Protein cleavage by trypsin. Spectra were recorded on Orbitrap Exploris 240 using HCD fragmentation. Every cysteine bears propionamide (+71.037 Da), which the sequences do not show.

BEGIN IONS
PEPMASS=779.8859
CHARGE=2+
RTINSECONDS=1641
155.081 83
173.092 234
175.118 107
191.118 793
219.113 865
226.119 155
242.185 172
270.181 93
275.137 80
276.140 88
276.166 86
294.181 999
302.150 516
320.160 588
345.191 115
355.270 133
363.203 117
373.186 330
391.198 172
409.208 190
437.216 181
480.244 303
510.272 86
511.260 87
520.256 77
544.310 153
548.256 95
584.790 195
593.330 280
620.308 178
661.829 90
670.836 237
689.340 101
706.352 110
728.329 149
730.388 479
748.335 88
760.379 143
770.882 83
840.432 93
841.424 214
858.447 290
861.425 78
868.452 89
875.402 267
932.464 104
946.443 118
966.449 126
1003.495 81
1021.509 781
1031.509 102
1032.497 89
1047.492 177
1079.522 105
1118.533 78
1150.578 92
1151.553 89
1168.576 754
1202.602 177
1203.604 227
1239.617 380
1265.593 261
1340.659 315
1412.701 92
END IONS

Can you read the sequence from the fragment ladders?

A neutral mass of 1557.757 Da follows from the precursor at m/z 779.8859 with charge 2+.

Reading from the C-terminal end, the y series starts at water plus a proton (19.018):
y2 294.181: +275.163 = a gap consistent with F + K
y3 409.208: +115.027 = D
y4 480.244: +71.036 = A
y5 593.330: +113.086 = L/I
y6 730.388: +137.058 = H
y7 858.447: +128.059 = Q
y8 1021.509: +163.062 = Y
y9 1168.576: +147.067 = F
y10 1239.617: +71.041 = A
y11 1340.659: +101.042 = T
From the last y ion to the whole peptide (MH+): 218.11 = a gap consistent with A + F

The b ladder begins at 1.007 (a proton) and is read from the N-terminus:
b2 219.113: +218.106 = a gap consistent with A + F
b3 320.160: +101.047 = T
b4 391.198: +71.038 = A
b(n) 966.449: +575.251 = an open gap
b(n) 1079.522: +113.073 = L/I
b(n) 1150.578: +71.056 = A
b(n) 1265.593: +115.015 = D
The whole peptide (MH+ - H2O) lies 275.16 above the last b ion, matching a gap consistent with F + K

That gives <218.106>TAFYQHLAD<275.163>; these steps do not settle the rest. L is written for L/I.

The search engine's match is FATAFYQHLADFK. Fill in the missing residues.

- FA: calculated 218.106, observed 218.106
- FK: calculated 275.163, observed 275.163
The peptide's calculated mass is 1557.762 Da.

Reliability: 99%
Assigned peaks:
internal AT-H2O 155.08
internal AT 173.09
a2+ 191.12
b2+ 219.11
y2+ 294.18
b3-H2O+ 302.15
b3+ 320.16
a4+ 363.20
b4-H2O+ 373.19
b4+ 391.20
y3+ 409.21
internal HLAD 437.22
y4+ 480.24
y8++ 511.26
b5-H2O+ 520.26
y9++ 584.79
y5+ 593.33
y10++ 620.31
y11-H2O++ 661.83
y11++ 670.84
y12++ 706.35
y6+ 730.39
prec-H2O++ 770.88
y7-H2O+ 840.43
y7-NH3+ 841.42
y7+ 858.45
b8+ 966.45
y8-H2O+ 1003.50
y8+ 1021.51
b9+ 1079.52
b10+ 1150.58
y9-NH3+ 1151.55
y9+ 1168.58
y10+ 1239.62
b11+ 1265.59
y11+ 1340.66